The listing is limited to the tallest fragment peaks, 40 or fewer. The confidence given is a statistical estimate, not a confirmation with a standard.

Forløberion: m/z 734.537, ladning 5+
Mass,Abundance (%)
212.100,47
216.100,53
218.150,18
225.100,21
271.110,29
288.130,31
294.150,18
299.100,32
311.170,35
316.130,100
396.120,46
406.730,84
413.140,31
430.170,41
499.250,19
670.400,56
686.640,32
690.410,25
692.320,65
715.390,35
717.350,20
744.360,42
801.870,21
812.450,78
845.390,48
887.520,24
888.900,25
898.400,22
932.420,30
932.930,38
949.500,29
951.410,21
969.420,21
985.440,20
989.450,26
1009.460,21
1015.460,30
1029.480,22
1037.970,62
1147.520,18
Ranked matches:
* WENPVAGAESHTDSLPNSSSDGGHTADHPPAEVTAK [high, 90%]
Modified residues: none
Molecular formula: C154H230N46O59
Explained intensity: 65%
Bonds covered: 13 of 35
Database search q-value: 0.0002
Measured neutral mass: 3667.649 Da
Explained peaks:
218.150 → y(2)
715.390 → y(7)
812.450 → y(8)
406.730 → y(8) 2+
949.500 → y(9)
744.360 → y(15) 2+
801.870 → y(16) 2+
845.390 → y(17) 2+
888.900 → y(18) 2+
932.420 → y(19) 2+
989.450 → y(20) 2+
1037.970 → y(21) 2+
692.320 → y(21) 3+
316.130 → b(2)
430.170 → b(3)
985.440 → b(29) 3+
1029.480 → y(21)-NH3 2+
413.140 → b(3)-NH3
288.130 → a(2)
212.100 → NP internal
311.170 → NPV internal
932.930 → y(19) 2+ isotope

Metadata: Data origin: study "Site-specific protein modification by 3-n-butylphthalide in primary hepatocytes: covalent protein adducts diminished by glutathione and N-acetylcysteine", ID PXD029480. In terms of species, the sample is from Rattus norvegicus. Digestion was done with trypsin. Tandem mass spectra were obtained on Q Exactive HF-X.